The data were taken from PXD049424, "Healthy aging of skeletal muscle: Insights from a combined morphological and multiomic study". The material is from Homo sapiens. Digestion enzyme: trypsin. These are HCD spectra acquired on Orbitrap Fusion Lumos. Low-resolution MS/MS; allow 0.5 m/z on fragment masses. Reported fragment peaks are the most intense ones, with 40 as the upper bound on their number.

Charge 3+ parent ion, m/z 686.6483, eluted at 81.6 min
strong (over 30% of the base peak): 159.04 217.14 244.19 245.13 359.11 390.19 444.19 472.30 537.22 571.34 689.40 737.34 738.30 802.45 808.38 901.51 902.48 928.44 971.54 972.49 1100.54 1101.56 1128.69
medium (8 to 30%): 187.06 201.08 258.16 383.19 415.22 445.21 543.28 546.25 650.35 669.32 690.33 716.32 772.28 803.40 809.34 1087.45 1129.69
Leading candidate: QAEAEGEGWEYASLFGWK
ID confidence: 90%
Molecular formula: C95H128N22O30; Mass error: +3.1 ppm; Intensity explained: 41%; Source protein: Dysferlin (DYSF, O75923); Location: 1061-1078
Peak labels:
159.04 Imm-W
383.19 b_4-NH3
390.19 y_3
537.22 y_4
650.35 y_5
737.34 y_6
738.30 y_6 isotope
772.28 b_8
808.38 y_7
809.34 y_7 isotope
971.54 y_8
972.49 y_8 isotope
1087.45 b_10
1100.54 y_9
1101.56 y_9 isotope